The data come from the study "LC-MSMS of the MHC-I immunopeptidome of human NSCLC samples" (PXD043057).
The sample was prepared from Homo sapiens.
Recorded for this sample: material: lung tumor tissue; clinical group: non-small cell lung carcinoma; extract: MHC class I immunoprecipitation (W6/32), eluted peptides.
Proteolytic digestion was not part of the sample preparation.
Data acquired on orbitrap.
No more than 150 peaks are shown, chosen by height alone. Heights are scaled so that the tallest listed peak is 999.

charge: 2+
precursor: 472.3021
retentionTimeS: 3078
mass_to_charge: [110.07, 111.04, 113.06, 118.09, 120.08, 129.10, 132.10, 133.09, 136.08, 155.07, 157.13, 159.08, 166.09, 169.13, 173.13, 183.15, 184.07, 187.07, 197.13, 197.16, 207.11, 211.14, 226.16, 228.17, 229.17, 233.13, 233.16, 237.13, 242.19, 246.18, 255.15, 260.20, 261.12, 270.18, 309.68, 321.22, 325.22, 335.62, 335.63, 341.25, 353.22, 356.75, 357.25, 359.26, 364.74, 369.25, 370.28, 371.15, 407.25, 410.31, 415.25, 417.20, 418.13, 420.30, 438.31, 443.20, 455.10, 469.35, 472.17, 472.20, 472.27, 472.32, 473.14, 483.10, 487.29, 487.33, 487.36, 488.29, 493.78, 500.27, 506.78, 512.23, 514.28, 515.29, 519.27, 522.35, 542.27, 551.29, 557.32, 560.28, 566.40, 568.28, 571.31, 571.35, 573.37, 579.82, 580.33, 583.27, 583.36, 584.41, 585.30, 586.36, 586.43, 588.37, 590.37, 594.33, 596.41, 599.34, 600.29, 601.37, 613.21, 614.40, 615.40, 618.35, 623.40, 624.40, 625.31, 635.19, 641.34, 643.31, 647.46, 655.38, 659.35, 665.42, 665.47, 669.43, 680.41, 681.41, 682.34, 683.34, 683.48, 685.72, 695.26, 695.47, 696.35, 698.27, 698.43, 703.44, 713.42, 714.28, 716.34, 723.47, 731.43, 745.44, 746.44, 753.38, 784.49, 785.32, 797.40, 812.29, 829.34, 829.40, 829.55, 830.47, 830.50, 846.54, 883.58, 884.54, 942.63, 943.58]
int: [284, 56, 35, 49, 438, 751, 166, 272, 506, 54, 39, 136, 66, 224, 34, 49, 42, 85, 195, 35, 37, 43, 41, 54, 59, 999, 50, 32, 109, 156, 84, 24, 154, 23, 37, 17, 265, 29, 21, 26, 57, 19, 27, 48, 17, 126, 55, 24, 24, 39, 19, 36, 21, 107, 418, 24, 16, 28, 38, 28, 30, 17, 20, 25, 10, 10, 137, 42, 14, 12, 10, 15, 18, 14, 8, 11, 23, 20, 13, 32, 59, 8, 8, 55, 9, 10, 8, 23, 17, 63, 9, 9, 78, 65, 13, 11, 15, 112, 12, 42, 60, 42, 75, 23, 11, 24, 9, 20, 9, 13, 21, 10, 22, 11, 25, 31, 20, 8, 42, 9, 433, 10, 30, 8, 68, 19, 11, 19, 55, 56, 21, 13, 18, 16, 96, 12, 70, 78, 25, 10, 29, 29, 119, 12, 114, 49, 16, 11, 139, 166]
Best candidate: PYPVKIKV 0.99
PTMs: none | Monoisotopic mass: 942.5902 Da | Precursor error: -0.6 ppm | Bond coverage: 7 of 7 | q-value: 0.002 | From protein: Very-long-chain (3R)-3-hydroxyacyl-CoA dehydratase 3 (HACD3, Q9P035) | Position in protein: 315-322 | Species: Homo sapiens | Stretches of unproven order: none
Marked peaks: a2 (233.13) | immonium Y (136.08) | y6 (683.48) | int(PVKI) (438.31) | int(PVK) (325.22) | y2 (246.18) | b2 (261.12) | y4 (487.36) | y5 (586.43) | int(PVKIK) (566.40) | int(KIK) (370.28) | y2-H2O (228.17) | y1 (118.09) | y7 (846.54) | y3 (359.26) | int(YPVK) (488.29) | y4-H2O (469.35) | y3-H2O (341.25) | b6 (698.43)